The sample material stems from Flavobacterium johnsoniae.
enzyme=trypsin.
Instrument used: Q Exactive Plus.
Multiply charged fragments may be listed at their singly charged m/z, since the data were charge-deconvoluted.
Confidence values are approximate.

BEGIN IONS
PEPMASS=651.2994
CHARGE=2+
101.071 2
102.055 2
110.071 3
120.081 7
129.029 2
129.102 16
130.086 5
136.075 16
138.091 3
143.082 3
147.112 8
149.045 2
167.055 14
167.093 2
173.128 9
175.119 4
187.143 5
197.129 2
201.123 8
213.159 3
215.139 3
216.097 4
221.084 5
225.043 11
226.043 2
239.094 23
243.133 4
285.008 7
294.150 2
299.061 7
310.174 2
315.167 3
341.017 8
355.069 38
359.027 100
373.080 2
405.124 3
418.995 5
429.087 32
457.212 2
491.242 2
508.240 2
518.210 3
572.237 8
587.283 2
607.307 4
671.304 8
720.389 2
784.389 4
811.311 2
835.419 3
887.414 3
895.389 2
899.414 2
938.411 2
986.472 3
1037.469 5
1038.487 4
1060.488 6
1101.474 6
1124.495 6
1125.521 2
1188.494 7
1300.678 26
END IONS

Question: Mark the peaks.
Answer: 147.112 y1 +K, 294.150 y2 +M(+15.99), 457.212 y3 +Y, 572.237 y4 +D, 671.304 y5 +V, 784.389 y6 +I, 899.414 y7 +D, 1101.474 y9 +DS, 1188.494 y10 +S, 201.123 b2 +IS, 518.210 b5 +DSD, 129.102 y1-H2O, 130.086 y1-NH3, 508.240 y4-CH4SO, 607.307 y5-CH4SO, 720.389 y6-CH4SO, 835.419 y7-CH4SO, 1037.469 y9-CH4SO, 173.128 a2, 136.075 imm Y

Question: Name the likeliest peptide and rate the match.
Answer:
* ISDSDIVDYM(+15.99)K (prob. 99%)

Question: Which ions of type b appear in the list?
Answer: b2 and b5.

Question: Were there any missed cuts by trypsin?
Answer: No missed sites.

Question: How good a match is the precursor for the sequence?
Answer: Calculation gives m/z 651.3001, hence an error of -1.1 ppm.